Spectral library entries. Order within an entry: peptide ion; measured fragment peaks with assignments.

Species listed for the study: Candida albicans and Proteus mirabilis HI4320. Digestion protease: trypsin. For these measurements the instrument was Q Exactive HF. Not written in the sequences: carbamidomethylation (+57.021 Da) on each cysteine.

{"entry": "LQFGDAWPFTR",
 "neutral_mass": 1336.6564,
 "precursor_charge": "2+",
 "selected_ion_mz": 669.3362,
 "mass": [120.081, 127.765, 129.103, 131.118, 136.077, 147.114, 159.092, 167.080, 175.119, 185.092, 203.119, 207.114, 242.148, 247.144, 255.148, 348.189, 444.243, 491.154, 503.259, 508.235, 520.289, 706.375, 777.408, 949.449, 1096.516],
 "rel": [100, 14, 17, 45, 15, 21, 23, 19, 46, 21, 17, 18, 34, 31, 16, 21, 30, 18, 32, 16, 55, 19, 40, 22, 39],
 "annotation": ["imm(F)", "", "", "", "", "", "imm(W)", "", "y1", "", "", "", "b2", "", "", "", "", "", "y4-17", "", "y4", "y5", "y6", "y8", "y9"]}
Confidence: high, 99%

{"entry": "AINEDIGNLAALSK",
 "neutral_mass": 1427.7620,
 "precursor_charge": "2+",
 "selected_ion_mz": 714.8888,
 "mass": [120.081, 129.103, 130.087, 136.075, 147.112, 155.081, 155.118, 157.133, 171.076, 175.119, 185.128, 187.070, 199.070, 201.123, 213.085, 216.098, 217.135, 226.081, 226.118, 228.134, 234.144, 244.092, 256.164, 262.117, 263.100, 285.155, 299.172, 330.147, 331.196, 341.192, 347.229, 359.118, 410.203, 418.265, 432.257, 489.304, 720.369, 773.444, 886.542, 982.463],
 "rel": [69, 36, 15, 38, 26, 10, 13, 100, 11, 16, 48, 11, 20, 12, 12, 16, 10, 11, 10, 10, 33, 41, 9, 13, 13, 9, 13, 10, 18, 9, 12, 30, 13, 21, 11, 17, 9, 40, 11, 9],
 "annotation": ["", "y1-18", "y1-17", "", "y1", "", "", "a2", "", "", "b2", "", "", "int. LS", "", "int. NE-28", "", "int. NE-18", "", "int. IN", "y2", "int. NE", "int. LAA", "", "", "int. IGN", "b3", "", "", "", "y3", "int. NED", "b4-18", "y4", "", "y5", "", "y8", "y9", ""]}
Confidence: high, 99%

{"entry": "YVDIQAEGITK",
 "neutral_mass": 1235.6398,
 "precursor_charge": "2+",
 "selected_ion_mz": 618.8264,
 "mass": [120.081, 129.103, 130.087, 136.076, 143.118, 147.113, 156.077, 157.134, 168.077, 171.113, 175.119, 187.071, 187.144, 200.103, 201.124, 229.119, 235.144, 242.150, 248.161, 258.107, 263.139, 270.109, 329.145, 357.176, 378.166, 416.261, 418.266, 428.214, 547.308, 614.278, 702.363, 728.397, 729.384, 733.368, 746.402, 820.400, 859.481, 951.444, 974.513, 1052.487],
 "rel": [3, 9, 5, 100, 18, 7, 4, 3, 3, 9, 6, 4, 3, 3, 14, 4, 55, 5, 12, 6, 11, 3, 3, 8, 15, 4, 14, 5, 10, 3, 4, 3, 6, 5, 5, 9, 3, 4, 10, 3],
 "annotation": ["", "y1-18", "y1-17", "imm(Y)", "int. GI-28", "y1", "", "", "", "int. GI", "", "int. EG", "", "int. QA", "int. DI-28", "int. DI", "a2", "int. IQ", "y2", "int. AEG", "b2", "", "int. QAE", "int. DIQ", "b3", "", "y4", "int. DIQA", "y5", "", "", "y7-18", "y7-17", "", "y7", "", "y8", "", "y9", ""]}
Confidence: high, 99%

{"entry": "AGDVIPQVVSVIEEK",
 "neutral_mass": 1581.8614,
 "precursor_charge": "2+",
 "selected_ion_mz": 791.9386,
 "mass": [120.081, 129.066, 129.102, 136.076, 157.134, 172.107, 175.119, 185.165, 187.107, 198.122, 215.102, 226.119, 244.093, 268.164, 272.124, 276.155, 302.841, 312.154, 315.166, 325.187, 343.161, 357.176, 383.228, 387.184, 405.200, 411.223, 424.254, 428.248, 456.247, 493.277, 518.283, 582.359, 592.343, 704.378, 705.400, 803.440, 902.515, 1005.544, 1127.630, 1128.611],
 "rel": [17, 10, 8, 8, 8, 6, 8, 7, 22, 6, 9, 40, 100, 7, 10, 6, 10, 15, 71, 40, 33, 11, 7, 7, 8, 12, 19, 10, 6, 16, 12, 5, 15, 21, 7, 14, 8, 16, 32, 8],
 "annotation": ["", "b2", "y1-18", "", "", "", "", "", "", "", "", "", "b3", "", "int. GDV", "y2", "", "", "a4", "int. PQV", "b4", "", "", "y3-18", "y3", "", "int. PQVV", "a5", "b5", "", "y4", "", "", "y6", "", "", "y8", "", "y10", ""]}
Confidence: high, 99%